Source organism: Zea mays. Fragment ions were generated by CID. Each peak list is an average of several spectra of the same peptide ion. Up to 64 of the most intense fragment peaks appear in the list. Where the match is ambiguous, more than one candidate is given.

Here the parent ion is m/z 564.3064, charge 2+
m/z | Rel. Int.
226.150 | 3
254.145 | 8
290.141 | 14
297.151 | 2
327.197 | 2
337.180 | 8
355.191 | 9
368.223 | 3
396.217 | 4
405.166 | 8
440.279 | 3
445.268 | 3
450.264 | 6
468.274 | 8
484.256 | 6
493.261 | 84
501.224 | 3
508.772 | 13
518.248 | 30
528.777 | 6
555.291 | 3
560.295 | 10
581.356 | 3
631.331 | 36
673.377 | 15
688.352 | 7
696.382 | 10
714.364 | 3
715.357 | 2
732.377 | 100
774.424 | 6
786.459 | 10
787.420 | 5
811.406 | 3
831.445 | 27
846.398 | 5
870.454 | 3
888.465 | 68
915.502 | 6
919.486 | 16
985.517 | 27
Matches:
* AAPGVTIIDDR - near certain
Elemental formula: C48H82N14O17 | Calculated mass: 1126.5982 Da | Explained intensity: 78%
Annotated peaks: 732.377 is y6 | 493.261 is y9++ | 888.465 is y8 | 631.331 is y5 | 518.248 is y4 | 831.445 is y7 | 985.517 is y9 | 290.141 is y2 | 355.191 is internal-PGVT | 405.166 is y3 | 254.145 is internal-PGV | 468.274 is internal-PGVTI | 484.256 is y9-H2O++ | 528.777 is y10++ | 396.217 is b5 | 870.454 is y8-H2O | 581.356 is internal-PGVTII | 555.291 is precursor-H2O++ | 714.364 is y6-H2O | 501.224 is y4-NH3 | 368.223 is a5 | 715.357 is y6-NH3 | 297.151 is b4